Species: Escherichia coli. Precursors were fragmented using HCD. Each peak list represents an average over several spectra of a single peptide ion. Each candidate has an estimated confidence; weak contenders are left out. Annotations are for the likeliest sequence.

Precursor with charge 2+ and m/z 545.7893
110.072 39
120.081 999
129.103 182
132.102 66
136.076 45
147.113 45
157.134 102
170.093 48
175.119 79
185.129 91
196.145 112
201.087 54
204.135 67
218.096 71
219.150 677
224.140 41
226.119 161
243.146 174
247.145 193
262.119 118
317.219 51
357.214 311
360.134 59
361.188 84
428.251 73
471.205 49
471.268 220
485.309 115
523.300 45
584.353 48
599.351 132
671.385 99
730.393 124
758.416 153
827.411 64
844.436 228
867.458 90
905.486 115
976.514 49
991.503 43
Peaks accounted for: 132.10 -> y1 | 357.21 -> y4 | 485.31 -> y5 | 599.35 -> y6 | 730.39 -> y7 | 844.44 -> y8 | 991.50 -> y9 | 247.15 -> b2 | 361.19 -> b3 | 185.13 -> y2-H2O | 827.41 -> y8-NH3 | 219.15 -> a2 | 226.12 -> internal PGA | 243.15 -> internal NK | 262.12 -> internal FN | 360.13 -> internal NMN | 120.08 -> imm. F
Top candidate: VFNMNKPGAL
Conf.: 99%
Not ruled out: none in contention
PTMs: none
Elemental formula: C49H79N13O13S
Monoisotopic mass: 1089.5641 Da
Share of listed intensity explained: 66%
Backbone bonds with an ion: 7 of 9
From protein: Uridylate kinase (pyrH, P0A7E9)
Order not shown by the fragments: P7-A9